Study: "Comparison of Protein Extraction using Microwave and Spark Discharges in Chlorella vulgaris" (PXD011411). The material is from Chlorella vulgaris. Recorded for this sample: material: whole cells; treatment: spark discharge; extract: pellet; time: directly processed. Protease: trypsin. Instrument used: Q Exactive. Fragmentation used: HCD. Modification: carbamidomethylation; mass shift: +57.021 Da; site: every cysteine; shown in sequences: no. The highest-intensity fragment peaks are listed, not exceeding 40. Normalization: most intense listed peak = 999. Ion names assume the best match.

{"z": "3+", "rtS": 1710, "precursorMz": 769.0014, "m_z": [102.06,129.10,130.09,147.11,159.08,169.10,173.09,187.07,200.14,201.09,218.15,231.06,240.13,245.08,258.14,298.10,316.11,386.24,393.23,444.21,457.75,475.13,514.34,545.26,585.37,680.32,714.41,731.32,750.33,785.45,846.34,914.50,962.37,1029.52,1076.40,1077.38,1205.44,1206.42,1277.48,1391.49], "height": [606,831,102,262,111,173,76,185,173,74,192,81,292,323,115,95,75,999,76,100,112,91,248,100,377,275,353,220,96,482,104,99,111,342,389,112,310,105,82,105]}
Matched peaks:
386.24: y4+
129.10: y1-H2O+
102.06: imm E
785.45: y8+
1076.40: b10+
585.37: y6+
714.41: y7+
1029.52: y10+
245.08: int(ED)
1205.44: b11+
240.13: b2-H2O+
147.11: y1+
514.34: y5+
731.32: b7+
218.15: y2+
187.07: int(DA)
169.10: int(PA)
200.14: y2-H2O+
258.14: b2+
457.75: y9++
159.08: int(TG)
1391.49: b13+
846.34: b8+
130.09: y1-NH3+
545.26: b5+
444.21: b4+
914.50: y9+
298.10: int(EDA-H2O)
475.13: int(EDDD)
231.06: int(DD)
393.23: y8++
173.09: int(AT)
316.11: int(EDA)
201.09: int(EA)
Plausible peptides: {"KEDATGEDDDEADEAEAKPAAK": "99%"}
Mass error: -2.3 ppm
Cleavages seen: 16 of 21
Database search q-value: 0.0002
Source protein: Calnexin (D9Q98_002350, A0A9D4TXE9)
Taxon: Chlorella vulgaris
Measured neutral mass: 2303.982 Da
Order taken from the database: K1-E2, D3-A4, G6-E7, P19-A20